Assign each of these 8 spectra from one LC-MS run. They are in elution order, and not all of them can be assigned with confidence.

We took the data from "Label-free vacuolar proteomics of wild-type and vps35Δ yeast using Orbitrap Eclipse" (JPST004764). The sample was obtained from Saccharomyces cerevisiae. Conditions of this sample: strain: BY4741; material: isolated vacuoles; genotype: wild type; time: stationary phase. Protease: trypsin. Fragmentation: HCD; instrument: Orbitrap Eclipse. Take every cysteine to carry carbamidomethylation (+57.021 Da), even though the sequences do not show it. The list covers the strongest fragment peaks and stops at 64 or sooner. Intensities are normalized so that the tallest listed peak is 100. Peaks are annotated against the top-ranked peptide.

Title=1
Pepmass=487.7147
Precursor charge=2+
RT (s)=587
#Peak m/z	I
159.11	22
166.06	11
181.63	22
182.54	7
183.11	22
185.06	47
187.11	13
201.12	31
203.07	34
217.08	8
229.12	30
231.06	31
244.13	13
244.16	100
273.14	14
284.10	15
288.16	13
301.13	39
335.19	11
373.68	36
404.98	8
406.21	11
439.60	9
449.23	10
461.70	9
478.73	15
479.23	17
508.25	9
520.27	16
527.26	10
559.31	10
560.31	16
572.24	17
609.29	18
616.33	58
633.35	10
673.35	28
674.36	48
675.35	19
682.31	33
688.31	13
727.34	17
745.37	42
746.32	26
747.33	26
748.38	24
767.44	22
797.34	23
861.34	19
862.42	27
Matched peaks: 572.24 -> y(4), 746.32 -> y(6), 861.34 -> y(7), 229.12 -> b(2), 508.25 -> y(4)-64, 797.34 -> y(7)-64, 201.12 -> a(2), 288.16 -> a(3)
Peptide: LDSSYSM(+15.99)R (confidence 40%)
Measured neutral mass: 973.415 Da

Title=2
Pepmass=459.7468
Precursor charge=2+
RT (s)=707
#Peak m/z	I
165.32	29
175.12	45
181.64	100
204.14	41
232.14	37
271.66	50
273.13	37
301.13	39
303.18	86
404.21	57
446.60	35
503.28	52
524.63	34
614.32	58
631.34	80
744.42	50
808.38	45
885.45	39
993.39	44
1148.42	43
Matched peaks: none made
Peptide: unassigned
Measured neutral mass: 917.479 Da

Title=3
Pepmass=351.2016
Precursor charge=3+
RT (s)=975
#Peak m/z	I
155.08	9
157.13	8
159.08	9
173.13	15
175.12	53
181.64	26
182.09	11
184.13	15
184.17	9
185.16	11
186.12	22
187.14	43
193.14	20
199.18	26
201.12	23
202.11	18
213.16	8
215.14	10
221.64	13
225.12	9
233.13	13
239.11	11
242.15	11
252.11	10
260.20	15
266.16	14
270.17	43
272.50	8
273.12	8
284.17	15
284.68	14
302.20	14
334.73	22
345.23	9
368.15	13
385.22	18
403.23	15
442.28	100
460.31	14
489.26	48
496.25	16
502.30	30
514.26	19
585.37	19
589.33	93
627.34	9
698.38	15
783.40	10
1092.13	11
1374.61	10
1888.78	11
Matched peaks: none made
Peptide: none found
Measured neutral mass: 1050.583 Da

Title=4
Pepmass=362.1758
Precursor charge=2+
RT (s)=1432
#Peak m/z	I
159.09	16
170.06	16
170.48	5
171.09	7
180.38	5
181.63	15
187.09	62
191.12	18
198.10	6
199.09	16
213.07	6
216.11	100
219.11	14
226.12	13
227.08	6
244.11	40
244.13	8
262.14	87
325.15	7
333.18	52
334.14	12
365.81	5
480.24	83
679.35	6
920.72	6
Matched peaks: none made
Peptide: no peptide assigned
Measured neutral mass: 722.337 Da

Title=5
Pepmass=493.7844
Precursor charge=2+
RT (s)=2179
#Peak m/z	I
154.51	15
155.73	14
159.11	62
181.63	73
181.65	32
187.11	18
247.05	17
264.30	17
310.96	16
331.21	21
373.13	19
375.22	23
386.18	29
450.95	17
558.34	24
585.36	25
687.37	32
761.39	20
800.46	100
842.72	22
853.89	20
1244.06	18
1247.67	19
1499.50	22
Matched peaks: 687.37 -> y(6), 800.46 -> y(7), 187.11 -> b(2), 159.11 -> a(2)
Peptide: SVLSTHSKK (confidence 45%)
Measured neutral mass: 985.554 Da

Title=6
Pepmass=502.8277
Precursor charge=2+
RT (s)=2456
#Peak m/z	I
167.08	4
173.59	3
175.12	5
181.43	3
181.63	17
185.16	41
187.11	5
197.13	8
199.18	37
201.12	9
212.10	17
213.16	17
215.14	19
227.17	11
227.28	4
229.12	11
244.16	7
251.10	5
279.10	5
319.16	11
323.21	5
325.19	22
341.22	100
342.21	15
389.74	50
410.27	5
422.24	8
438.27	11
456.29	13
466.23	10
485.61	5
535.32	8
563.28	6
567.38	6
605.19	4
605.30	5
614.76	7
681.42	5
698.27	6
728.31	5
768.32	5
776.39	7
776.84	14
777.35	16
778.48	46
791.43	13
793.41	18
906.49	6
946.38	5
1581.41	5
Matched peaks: 244.16 -> y(2), 341.22 -> y(3), 567.38 -> y(5), 778.48 -> y(7), 389.74 -> y(7)^2+, 227.17 -> b(2), 438.27 -> b(4), 323.21 -> y(3)-18, 199.18 -> a(2), 410.27 -> a(4), 212.10 -> int PN, 325.19 -> int LPN, 535.32 -> int PNLIP
Peptide: ILPNLIPPK (confidence 80%)
Measured neutral mass: 1003.641 Da

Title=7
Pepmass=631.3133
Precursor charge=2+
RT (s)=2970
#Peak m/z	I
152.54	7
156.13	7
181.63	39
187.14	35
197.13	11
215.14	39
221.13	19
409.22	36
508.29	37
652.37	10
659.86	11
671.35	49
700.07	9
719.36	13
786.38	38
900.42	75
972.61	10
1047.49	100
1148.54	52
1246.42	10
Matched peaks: none made
Peptide: unknown
Measured neutral mass: 1260.612 Da

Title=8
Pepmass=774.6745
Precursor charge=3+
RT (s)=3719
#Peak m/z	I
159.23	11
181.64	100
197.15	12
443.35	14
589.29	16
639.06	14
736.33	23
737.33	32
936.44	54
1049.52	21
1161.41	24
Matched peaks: 589.29 -> y(5), 736.33 -> y(6), 936.44 -> y(8), 1049.52 -> y(9)
Peptide: FDEDPDYDYLISLM(+15.99)DDALR (confidence 60%)
Measured neutral mass: 2321.002 Da